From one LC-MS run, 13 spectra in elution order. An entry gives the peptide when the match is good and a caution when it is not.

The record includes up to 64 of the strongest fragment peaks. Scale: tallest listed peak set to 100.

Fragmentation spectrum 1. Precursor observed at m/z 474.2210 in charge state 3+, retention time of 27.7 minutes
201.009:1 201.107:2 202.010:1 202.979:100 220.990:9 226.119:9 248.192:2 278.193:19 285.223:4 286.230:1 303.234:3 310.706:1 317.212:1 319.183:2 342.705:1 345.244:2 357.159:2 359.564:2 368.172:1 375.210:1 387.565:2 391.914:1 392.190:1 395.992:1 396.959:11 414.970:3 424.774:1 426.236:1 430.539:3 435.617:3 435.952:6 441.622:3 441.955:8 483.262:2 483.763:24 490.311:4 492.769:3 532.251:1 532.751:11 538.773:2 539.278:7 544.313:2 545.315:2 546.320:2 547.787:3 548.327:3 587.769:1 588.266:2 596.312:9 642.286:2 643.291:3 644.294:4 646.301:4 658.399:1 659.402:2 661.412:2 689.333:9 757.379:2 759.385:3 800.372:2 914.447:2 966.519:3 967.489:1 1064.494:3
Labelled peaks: 278.193 = y2 | 1064.494 = y9 | 532.751 = y9^2+ | 430.539 = y11^3+ | 357.159 = b3 | 966.519 = y9-H3PO4 | 483.763 = y9-H3PO4^2+ | 547.787 = y10-H3PO4^2+ | 587.769 = y10-H2O^2+ | 588.266 = y10-NH3^2+ | 596.312 = y11-H3PO4^2+ | 201.107 = a2
Ranking:
#1 MPQPSSGR[+6.0201]ES[+79.9663]PR[+6.0201]: 0.50
#2 MPQPS[+79.9663]SGR[+6.0201]ESPR[+6.0201]: 0.05
Positional isomers that this scan does not fully resolve.
Measured neutral mass: 1419.641 Da

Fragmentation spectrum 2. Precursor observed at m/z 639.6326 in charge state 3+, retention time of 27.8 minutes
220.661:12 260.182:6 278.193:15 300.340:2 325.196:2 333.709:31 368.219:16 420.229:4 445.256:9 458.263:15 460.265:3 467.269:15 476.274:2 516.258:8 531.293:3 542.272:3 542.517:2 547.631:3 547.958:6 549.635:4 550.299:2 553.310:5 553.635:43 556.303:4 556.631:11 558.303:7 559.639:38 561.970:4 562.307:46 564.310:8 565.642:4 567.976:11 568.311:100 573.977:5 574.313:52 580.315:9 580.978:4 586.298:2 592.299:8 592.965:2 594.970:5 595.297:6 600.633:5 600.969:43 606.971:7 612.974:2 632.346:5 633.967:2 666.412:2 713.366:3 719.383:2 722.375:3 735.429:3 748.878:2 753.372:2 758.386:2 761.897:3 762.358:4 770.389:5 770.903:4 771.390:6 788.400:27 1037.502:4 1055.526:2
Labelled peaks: 278.193 = y2 | 220.661 = y3^2+ | 666.412 = y5 | 333.709 = y5^2+ | 516.258 = y8^2+ | 260.182 = b2 | 460.265 = b4 | 632.346 = b6 | 719.383 = b7 | 325.196 = y5-NH3^2+ | 735.429 = y6-H3PO4 | 368.219 = y6-H3PO4^2+ | 467.269 = y8-H3PO4^2+ | 788.400 = b8-H3PO4 | 606.971 = prec-H3PO4^3+
Ranking:
#1 R[+6.0201]PAEATSS[+79.9663]PTS[+79.9663]PER[+6.0201]PR[+6.0201]: 0.95
Species: Homo sapiens; Measured neutral mass: 1915.876 Da; Residues whose order the peaks leave open: R1-P2, A3-E4, A5-T6, P9-S11, P12-E13, P15-R16

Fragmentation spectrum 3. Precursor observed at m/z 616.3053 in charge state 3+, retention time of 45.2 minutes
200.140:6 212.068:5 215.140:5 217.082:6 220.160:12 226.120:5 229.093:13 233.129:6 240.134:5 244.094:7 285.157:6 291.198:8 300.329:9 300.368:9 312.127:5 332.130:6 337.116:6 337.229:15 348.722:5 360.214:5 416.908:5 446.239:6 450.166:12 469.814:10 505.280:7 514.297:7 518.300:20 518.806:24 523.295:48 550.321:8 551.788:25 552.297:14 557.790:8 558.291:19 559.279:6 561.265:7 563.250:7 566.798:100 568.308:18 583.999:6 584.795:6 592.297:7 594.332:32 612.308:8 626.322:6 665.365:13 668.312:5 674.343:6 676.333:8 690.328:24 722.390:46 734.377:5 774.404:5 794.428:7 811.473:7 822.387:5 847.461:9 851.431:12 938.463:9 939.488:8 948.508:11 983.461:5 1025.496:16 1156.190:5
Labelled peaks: 337.229 = y3 | 523.295 = y5 | 594.332 = y6 | 665.365 = y7 | 722.390 = y8 | 851.431 = y9 | 938.463 = y10 | 1025.496 = y11 | 220.160 = b2 | 291.198 = b3 | 505.280 = y5-H2O | 514.297 = b6-H3PO4 | 226.120 = internal-APG | 244.094 = internal-GEG
Ranking:
#1 SK[+4.0251]APGS[+79.9663]PLSSEGAAGEGVR[+6.0201]: 0.98
Species: Homo sapiens; Measured neutral mass: 1845.894 Da; Residues whose order the peaks leave open: S1-K2, P4-L8, G15-E16, G17-R19

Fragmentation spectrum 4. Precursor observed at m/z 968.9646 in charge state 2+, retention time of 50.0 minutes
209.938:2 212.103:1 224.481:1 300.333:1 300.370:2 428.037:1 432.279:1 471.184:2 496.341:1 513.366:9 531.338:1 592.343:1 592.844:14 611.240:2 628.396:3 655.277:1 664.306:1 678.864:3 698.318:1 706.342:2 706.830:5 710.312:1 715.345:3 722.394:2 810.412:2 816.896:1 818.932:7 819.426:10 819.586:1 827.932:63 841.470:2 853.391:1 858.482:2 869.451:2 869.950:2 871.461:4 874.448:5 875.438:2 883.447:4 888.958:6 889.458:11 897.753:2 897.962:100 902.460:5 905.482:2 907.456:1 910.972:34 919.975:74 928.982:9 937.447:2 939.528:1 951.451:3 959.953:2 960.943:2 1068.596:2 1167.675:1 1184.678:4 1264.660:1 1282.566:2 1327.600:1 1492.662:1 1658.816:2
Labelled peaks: 513.366 = y4 | 628.396 = y5 | 858.482 = y7 | 1184.678 = y10 | 592.844 = y10^2+ | 678.864 = y12^2+ | 827.932 = y15^2+ | 496.341 = y4-NH3 | 1068.596 = y9-NH3 | 818.932 = y15-H2O^2+ | 819.426 = y15-NH3^2+ | 869.451 = y16-H3PO4^2+ | 655.277 = b7-H3PO4 | 1658.816 = b16-H3PO4 | 919.975 = prec-H3PO4^2+ | 959.953 = prec-H2O^2+ | 212.103 = internal-PN | 471.184 = internal-PNSGD | 869.950 = y16-H3PO4^2+ M+1
Ranking:
#1 TT[+79.9663]PNSGDVQVTEDAVR[+6.0201]R[+6.0201]: 0.98
Species: Homo sapiens; Measured neutral mass: 1935.915 Da; Residues whose order the peaks leave open: T1-T2, P3-S5, G6-D7, V8-V10, T11-E12, A14-R17

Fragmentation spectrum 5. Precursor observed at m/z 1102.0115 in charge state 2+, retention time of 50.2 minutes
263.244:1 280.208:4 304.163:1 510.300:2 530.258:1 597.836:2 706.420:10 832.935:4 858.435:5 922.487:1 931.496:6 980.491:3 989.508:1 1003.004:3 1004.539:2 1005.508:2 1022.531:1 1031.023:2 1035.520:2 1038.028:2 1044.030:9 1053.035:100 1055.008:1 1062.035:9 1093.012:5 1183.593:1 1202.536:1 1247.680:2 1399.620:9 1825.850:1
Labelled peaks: 280.208 = y2 | 510.300 = y4 | 706.420 = y6 | 1202.536 = b11 | 597.836 = y11-H3PO4^2+ | 1399.620 = b14-H3PO4 | 1825.850 = b18-H3PO4 | 1053.035 = prec-H3PO4^2+ | 1093.012 = prec-H2O^2+
Ranking:
#1 SFSASQSTDR[+6.0201]EGAS[+79.9663]PVTEVR[+6.0201]: 0.90
Species: Homo sapiens; Measured neutral mass: 2202.008 Da; Residues whose order the peaks leave open: S1-E11, G12-S14, P15-V16, T17-E18, V19-R20

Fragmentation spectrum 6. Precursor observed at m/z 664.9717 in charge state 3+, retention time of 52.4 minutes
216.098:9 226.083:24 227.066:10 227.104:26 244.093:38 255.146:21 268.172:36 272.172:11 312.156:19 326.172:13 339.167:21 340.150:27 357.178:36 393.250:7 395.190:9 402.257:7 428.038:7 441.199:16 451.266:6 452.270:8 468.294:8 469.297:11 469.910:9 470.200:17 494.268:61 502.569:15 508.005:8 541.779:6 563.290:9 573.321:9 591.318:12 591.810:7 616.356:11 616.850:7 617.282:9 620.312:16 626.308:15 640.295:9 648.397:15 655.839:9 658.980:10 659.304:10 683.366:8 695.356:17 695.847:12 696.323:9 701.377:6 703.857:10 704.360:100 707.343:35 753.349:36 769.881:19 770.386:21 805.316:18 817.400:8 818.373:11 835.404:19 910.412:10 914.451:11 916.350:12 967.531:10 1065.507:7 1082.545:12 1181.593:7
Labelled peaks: 268.172 = y2 | 494.268 = y4 | 805.316 = y7 | 1065.507 = y9 | 640.295 = y11^2+ | 753.349 = y13^2+ | 244.093 = b2 | 357.178 = b3 | 563.290 = y5-H3PO4 | 620.312 = y6-H3PO4 | 707.343 = y7-H3PO4 | 835.404 = y8-H3PO4 | 916.350 = y8-NH3 | 967.531 = y9-H3PO4 | 1082.545 = y10-H3PO4 | 541.779 = y10-H3PO4^2+ | 591.318 = y11-H3PO4^2+ | 655.839 = y12-H3PO4^2+ | 704.360 = y13-H3PO4^2+ | 769.881 = y14-H3PO4^2+ | 226.083 = b2-H2O | 227.066 = b2-NH3 | 339.167 = b3-H2O | 340.150 = b3-NH3 | 216.098 = a2 | 227.104 = internal-PE | 326.172 = internal-PEV | 441.199 = internal-PEVD | 573.321 = internal-PEVDK[+4.0251] | 701.377 = internal-PEVDK[+4.0251]Q | 770.386 = y14-H3PO4^2+ M+1
Ranking:
#1 QDIMPEVDK[+4.0251]QSGS[+79.9663]PESR[+6.0201]: 0.98
Species: Homo sapiens; Measured neutral mass: 1991.893 Da; Residues whose order the peaks leave open: Q1-D2, P5-E6, V7-D8, K9-Q10, S11-S13, P14-E15, S16-R17

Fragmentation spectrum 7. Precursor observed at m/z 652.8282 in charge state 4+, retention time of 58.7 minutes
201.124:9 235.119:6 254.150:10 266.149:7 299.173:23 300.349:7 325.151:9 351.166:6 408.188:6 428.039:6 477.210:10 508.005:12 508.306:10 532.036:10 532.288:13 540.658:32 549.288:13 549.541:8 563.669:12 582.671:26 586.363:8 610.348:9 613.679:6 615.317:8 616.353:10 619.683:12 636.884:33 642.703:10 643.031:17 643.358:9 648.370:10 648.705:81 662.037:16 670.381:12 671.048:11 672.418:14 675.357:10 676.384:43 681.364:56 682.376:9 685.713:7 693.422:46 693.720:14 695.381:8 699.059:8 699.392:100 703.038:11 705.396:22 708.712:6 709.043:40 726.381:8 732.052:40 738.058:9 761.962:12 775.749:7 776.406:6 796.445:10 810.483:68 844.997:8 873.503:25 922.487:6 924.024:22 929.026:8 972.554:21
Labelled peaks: 672.418 = y6 | 586.363 = y10^2+ | 636.884 = y11^2+ | 693.422 = y12^2+ | 761.962 = y13^2+ | 508.306 = y13^3+ | 810.483 = y14^2+ | 540.658 = y14^3+ | 922.487 = y16^2+ | 681.364 = y18^3+ | 299.173 = b3 | 844.997 = y15-H3PO4^2+ | 873.503 = y16-H3PO4^2+ | 924.024 = y17-H3PO4^2+ | 972.554 = y18-H3PO4^2+
Ranking:
#1 GQLST[+79.9663]PTGS[+79.9663]PHLTTVHR[+6.0201]PLPPSR[+6.0201]: 0.70
#2 GQLS[+79.9663]TPTGS[+79.9663]PHLTTVHR[+6.0201]PLPPSR[+6.0201]: 0.30
Positional isomers that this scan does not fully resolve.
Species: Homo sapiens; Measured neutral mass: 2607.284 Da

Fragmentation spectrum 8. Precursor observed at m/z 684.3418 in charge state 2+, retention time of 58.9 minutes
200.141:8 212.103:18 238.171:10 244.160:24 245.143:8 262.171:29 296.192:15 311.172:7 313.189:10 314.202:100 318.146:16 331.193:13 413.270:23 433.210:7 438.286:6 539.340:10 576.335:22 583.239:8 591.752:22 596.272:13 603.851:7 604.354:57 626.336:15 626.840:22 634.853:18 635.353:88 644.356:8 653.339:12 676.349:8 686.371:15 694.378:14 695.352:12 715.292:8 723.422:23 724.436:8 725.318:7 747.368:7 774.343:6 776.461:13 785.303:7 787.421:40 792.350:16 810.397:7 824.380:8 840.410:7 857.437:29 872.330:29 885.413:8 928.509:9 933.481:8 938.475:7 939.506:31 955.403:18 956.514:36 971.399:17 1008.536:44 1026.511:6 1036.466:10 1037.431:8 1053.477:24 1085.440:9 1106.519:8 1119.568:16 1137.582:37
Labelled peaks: 314.202 = y2 | 413.270 = y3 | 576.335 = y4 | 776.461 = y6 | 939.506 = y7 | 1106.519 = y8 | 262.171 = b2 | 792.350 = b6 | 955.403 = b7 | 296.192 = y2-H2O | 1008.536 = y8-H3PO4 | 1137.582 = y9-H3PO4 | 244.160 = b2-H2O | 245.143 = b2-NH3 | 331.193 = b3-H3PO4 | 694.378 = b6-H3PO4 | 774.343 = b6-H2O | 857.437 = b7-H3PO4 | 956.514 = b8-H3PO4 | 1036.466 = b8-H2O | 1119.568 = b9-H3PO4 | 635.353 = prec-H3PO4^2+
Ranking:
#1 K[+4.0251]ES[+79.9663]YSIYVYK[+4.0251]: 0.99
Measured neutral mass: 1366.669 Da; Residues whose order the peaks leave open: K1-E2, S5-I6, Y9-K10

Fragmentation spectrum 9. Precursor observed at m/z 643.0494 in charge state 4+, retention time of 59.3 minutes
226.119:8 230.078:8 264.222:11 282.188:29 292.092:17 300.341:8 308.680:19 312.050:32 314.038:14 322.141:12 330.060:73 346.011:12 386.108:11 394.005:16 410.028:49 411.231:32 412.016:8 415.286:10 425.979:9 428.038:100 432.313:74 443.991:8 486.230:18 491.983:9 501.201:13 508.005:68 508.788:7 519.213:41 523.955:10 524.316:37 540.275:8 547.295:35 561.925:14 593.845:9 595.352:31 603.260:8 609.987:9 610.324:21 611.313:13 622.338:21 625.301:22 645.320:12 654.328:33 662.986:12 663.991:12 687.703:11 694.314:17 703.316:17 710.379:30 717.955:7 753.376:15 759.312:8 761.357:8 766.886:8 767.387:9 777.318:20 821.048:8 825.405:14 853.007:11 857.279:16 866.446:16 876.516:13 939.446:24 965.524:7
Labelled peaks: 282.188 = y2 | 411.231 = y3 | 524.316 = y4 | 595.352 = y5 | 710.379 = y6 | 825.405 = y7 | 939.446 = y8 | 603.260 = b10^2+ | 703.316 = b12^2+ | 547.295 = b5-H3PO4 | 654.328 = b12-H3PO4^2+ | 694.314 = b12-H2O^2+ | 766.886 = b14-H3PO4^2+ | 767.387 = b14-H3PO4^2+ M+1
Ranking:
#1 SR[+6.0201]DLS[+79.9663]PPDNHLSPQNDDALETR[+6.0201]: 0.70
#2 S[+79.9663]R[+6.0201]DLSPPDNHLSPQNDDALETR[+6.0201]: 0.20
Positional isomers that this scan does not fully resolve.
Species: Homo sapiens; Measured neutral mass: 2568.168 Da

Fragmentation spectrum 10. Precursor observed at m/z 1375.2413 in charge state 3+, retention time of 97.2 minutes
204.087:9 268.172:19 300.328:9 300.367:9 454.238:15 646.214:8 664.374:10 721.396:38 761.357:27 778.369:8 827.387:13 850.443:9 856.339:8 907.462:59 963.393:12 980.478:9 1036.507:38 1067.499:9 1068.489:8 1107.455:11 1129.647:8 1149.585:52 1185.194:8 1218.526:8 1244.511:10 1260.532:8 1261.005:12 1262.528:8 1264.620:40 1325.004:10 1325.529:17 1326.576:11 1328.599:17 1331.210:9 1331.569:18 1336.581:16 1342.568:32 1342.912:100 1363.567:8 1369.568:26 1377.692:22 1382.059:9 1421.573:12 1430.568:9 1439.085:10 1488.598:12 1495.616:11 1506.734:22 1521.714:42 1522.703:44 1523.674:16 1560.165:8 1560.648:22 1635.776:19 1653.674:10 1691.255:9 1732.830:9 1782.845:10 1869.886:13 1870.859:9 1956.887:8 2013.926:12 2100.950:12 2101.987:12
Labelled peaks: 268.172 = y2 | 454.238 = y4 | 664.374 = y6 | 721.396 = y7 | 850.443 = y8 | 907.462 = y9 | 1036.507 = y10 | 1149.585 = y11 | 1264.620 = y12 | 1377.692 = y13 | 1506.734 = y14 | 1635.776 = y15 | 1782.845 = y16 | 1869.886 = y17 | 1956.887 = y18 | 2013.926 = y19 | 2100.950 = y20 | 646.214 = b6 | 1262.528 = b11 | 1430.568 = b26^2+ | 1107.455 = b10-H2O | 1244.511 = b11-H2O | 963.393 = b18-H3PO4^2+ | 1325.004 = b25-H3PO4^2+ | 1421.573 = b26-H2O^2+ | 1439.085 = b27-H3PO4^2+ | 1495.616 = b28-H3PO4^2+ | 1560.165 = b29-H3PO4^2+ | 1342.568 = prec-H3PO4^3+ | 1369.568 = prec-NH3^3+ | 1342.912 = prec-H3PO4^3+ M+1
Ranking:
#1 GWDDGDTR[+6.0201]SEHS[+79.9663]YSESGASGSSFEELDLEGEGPLGESR[+6.0201]: 0.25
#2 GWDDGDTR[+6.0201]SEHSYS[+79.9663]ESGASGSSFEELDLEGEGPLGESR[+6.0201]: 0.25
#3 GWDDGDTR[+6.0201]SEHSYSES[+79.9663]GASGSSFEELDLEGEGPLGESR[+6.0201]: 0.20
#4 GWDDGDTR[+6.0201]S[+79.9663]EHSYSESGASGSSFEELDLEGEGPLGESR[+6.0201]: 0.10
Positional isomers that this scan does not fully resolve.
Species: Homo sapiens; Measured neutral mass: 4122.702 Da

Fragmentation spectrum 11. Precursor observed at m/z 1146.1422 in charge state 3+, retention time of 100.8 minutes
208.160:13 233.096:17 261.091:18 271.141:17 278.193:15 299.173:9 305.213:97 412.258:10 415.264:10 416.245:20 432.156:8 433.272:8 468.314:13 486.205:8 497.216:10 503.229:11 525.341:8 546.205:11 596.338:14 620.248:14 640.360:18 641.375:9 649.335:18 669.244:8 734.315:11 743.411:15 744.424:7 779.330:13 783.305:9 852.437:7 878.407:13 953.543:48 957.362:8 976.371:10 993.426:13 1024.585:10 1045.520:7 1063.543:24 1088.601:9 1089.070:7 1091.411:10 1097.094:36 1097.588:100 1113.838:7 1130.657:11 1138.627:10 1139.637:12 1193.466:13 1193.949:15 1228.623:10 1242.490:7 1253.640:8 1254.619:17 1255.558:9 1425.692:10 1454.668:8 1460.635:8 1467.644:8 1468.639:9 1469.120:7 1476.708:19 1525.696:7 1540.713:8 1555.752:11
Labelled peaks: 208.160 = y2 | 305.213 = y3 | 433.272 = y4 | 596.338 = y5 | 743.411 = y6 | 953.543 = y8 | 1024.585 = y9 | 1138.627 = y10 | 1253.640 = y11 | 1425.692 = y13 | 1540.713 = y14 | 1454.668 = y26^2+ | 976.371 = b8 | 1091.411 = b9 | 546.205 = b9^2+ | 669.244 = b11^2+ | 783.305 = b13^2+ | 415.264 = y4-H2O | 416.245 = y4-NH3 | 779.330 = b7-H3PO4 | 878.407 = b8-H3PO4 | 993.426 = b9-H3PO4 | 497.216 = b9-H3PO4^2+ | 620.248 = b11-H3PO4^2+ | 734.315 = b13-H3PO4^2+ | 957.362 = b17-H3PO4^2+ | 1193.466 = b22-H3PO4^2+ | 649.335 = internal-PLFYQ | 1139.637 = y10 M+1
Ranking:
#1 HGS[+79.9663]S[+79.9663]R[+6.0201]SVVDMDLDDTDDGDDNAPLFYQPGK[+4.0251]: 0.35
#2 HGSS[+79.9663]R[+6.0201]S[+79.9663]VVDMDLDDTDDGDDNAPLFYQPGK[+4.0251]: 0.30
#3 HGS[+79.9663]SR[+6.0201]S[+79.9663]VVDMDLDDTDDGDDNAPLFYQPGK[+4.0251]: 0.30
Positional isomers that this scan does not fully resolve.
Species: Homo sapiens; Measured neutral mass: 3435.405 Da

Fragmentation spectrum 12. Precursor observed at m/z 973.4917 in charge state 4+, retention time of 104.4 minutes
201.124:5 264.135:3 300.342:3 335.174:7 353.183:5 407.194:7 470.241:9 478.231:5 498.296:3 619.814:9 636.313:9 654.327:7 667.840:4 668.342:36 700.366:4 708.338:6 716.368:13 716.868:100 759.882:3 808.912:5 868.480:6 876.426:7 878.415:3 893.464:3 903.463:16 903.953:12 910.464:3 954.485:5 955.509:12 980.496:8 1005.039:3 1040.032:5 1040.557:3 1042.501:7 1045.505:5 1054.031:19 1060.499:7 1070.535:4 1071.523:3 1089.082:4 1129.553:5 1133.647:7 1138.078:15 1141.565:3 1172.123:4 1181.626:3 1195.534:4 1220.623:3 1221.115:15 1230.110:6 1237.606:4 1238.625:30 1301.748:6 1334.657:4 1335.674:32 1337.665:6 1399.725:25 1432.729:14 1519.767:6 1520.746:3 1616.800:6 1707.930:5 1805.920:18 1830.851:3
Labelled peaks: 868.480 = y8 | 955.509 = y9 | 1070.535 = y10 | 1141.565 = y11 | 1238.625 = y12 | 619.814 = y12^2+ | 1335.674 = y13 | 668.342 = y13^2+ | 1432.729 = y14 | 716.868 = y14^2+ | 1519.767 = y15 | 1616.800 = y16 | 808.912 = y16^2+ | 201.124 = b2 | 498.296 = b5 | 1399.725 = b13 | 700.366 = b13^2+ | 1805.920 = b17 | 903.463 = b17^2+ | 980.496 = b19^2+ | 1054.031 = b20^2+ | 1138.078 = b22^2+ | 1230.110 = b24^2+ | 1220.623 = y12-H2O | 1237.606 = y25-H2O^2+ | 1133.647 = b11-H3PO4 | 1301.748 = b13-H3PO4 | 1707.930 = b17-H3PO4 | 1005.039 = b20-H3PO4^2+ | 1045.505 = b20-NH3^2+ | 1089.082 = b22-H3PO4^2+ | 1129.553 = b22-NH3^2+ | 1221.115 = b24-H2O^2+ | 353.183 = internal-PAPS | 407.194 = internal-PPPD | 470.241 = internal-PGFPA | 478.231 = internal-PPPAD
Ranking:
#1 SLSPILPGR[+6.0201]HS[+79.9663]PAPPPDPGFPAPSPPPADSPSEGFSLK[+4.0251]: 0.85
Species: Homo sapiens; Measured neutral mass: 3889.938 Da; Residues whose order the peaks leave open: S1-L2, S3-I5, L6-A13, P14-D17, P18-G19, P21-A22, P31-K38

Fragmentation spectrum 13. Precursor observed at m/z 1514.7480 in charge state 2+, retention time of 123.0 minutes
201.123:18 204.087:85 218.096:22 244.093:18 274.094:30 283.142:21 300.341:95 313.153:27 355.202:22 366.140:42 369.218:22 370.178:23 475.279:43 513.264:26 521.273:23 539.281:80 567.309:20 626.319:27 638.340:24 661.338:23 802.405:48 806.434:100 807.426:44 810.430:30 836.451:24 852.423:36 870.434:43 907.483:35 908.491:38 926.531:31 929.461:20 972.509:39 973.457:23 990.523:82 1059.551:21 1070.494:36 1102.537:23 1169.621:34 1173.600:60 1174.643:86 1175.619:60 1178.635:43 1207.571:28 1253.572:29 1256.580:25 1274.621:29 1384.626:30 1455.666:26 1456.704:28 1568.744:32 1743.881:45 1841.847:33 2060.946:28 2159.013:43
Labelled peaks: 355.202 = y3 | 539.281 = y5 | 626.319 = y6 | 836.451 = y8 | 990.523 = y10 | 1384.626 = y13 | 1455.666 = y14 | 1568.744 = y15 | 1841.847 = y18 | 2159.013 = y21 | 244.093 = b3 | 870.434 = b10 | 1274.621 = b14 | 475.279 = y5-CH4SO | 521.273 = y5-H2O | 972.509 = y10-H2O | 1059.551 = y11-H3PO4 | 1173.600 = y12-H3PO4 | 1207.571 = y12-CH4SO | 1253.572 = y12-H2O | 1743.881 = y18-H3PO4 | 852.423 = b10-H2O
Ranking:
#1 DAGVGGLTQAGFLSGELALNS[+79.9663]PGPLSPSGM[+15.9949]K[+4.0251]: 0.75
#2 DAGVGGLTQAGFLSGELALNSPGPLS[+79.9663]PSGM[+15.9949]K[+4.0251]: 0.10
Positional isomers that this scan does not fully resolve.
Species: Homo sapiens; Measured neutral mass: 3027.481 Da

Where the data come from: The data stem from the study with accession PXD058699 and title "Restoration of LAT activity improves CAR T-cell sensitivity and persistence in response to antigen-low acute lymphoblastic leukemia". The sample was prepared from Homo sapiens. Experimental condition: strain: Jurkat (CD22BBz CAR clone) co-incubated with NALM6; material: cells; time: 15 min co-incubation; extract: phosphopeptides (TiO2 and Fe-NTA enrichment); fraction: high pH fraction 11. Enzymatic digestion was performed using trypsin. The peptide ions were fragmented by HCD; the mass spectrometer was Q Exactive HF-X.